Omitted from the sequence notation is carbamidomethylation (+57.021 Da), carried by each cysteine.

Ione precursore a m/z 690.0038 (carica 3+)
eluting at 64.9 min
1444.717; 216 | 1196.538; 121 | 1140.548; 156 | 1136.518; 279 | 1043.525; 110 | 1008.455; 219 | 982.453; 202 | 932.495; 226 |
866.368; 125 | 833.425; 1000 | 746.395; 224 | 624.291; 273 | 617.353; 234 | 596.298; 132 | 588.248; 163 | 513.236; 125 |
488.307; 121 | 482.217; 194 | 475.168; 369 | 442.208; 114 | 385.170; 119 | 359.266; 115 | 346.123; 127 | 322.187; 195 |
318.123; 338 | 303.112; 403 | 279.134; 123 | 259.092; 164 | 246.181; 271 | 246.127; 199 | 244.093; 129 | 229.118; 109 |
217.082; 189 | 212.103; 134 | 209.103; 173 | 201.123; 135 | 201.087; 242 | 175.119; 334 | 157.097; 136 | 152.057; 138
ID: AACIAHPATDQVSEEEIVK, probability 99%
Modifications: only the fixed ones
Chemical formula: C87H142N24O32S
Monoisotopic mass: 2066.9943 Da
Precursor mass error: -2.3 ppm
Share of listed intensity explained: 65%
Cleavages seen: 10 of 18
Protein: Glutathione S-transferase family protein (SPO2059, Q5LRR6)
Taxon: Ruegeria pomeroyi
Residues whose order the peaks leave open: A1-C3, I4-H6, P7-D10, V18-K19
Assigned peaks:
| m/z | ion |
|---|---|
| 209.103 | internal AH |
| 217.082 | internal TD |
| 244.093 | internal DQ |
| 246.181 | y2+ |
| 259.092 | internal EE |
| 303.112 | b3+ |
| 322.187 | internal IAH |
| 346.123 | internal SEE |
| 359.266 | y3+ |
| 385.170 | internal PATD |
| 475.168 | internal SEEE |
| 482.217 | internal CIAH |
| 488.307 | y4+ |
| 596.298 | a6+ |
| 617.353 | y5+ |
| 624.291 | b6+ |
| 746.395 | y6+ |
| 833.425 | y7+ |
| 932.495 | y8+ |
| 1008.455 | b10+ |
| 1043.525 | y9-NH3+ |
| 1136.518 | b11+ |
| 1444.717 | y13+ |

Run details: The study's record names Alteromonas macleodii and Ruegeria pomeroyi DSS-3. Recorded for this sample: strain: DSS-3; material: cells; medium: glucose + acetate. Enzyme used for proteolysis: trypsin. The instrument was Orbitrap Fusion.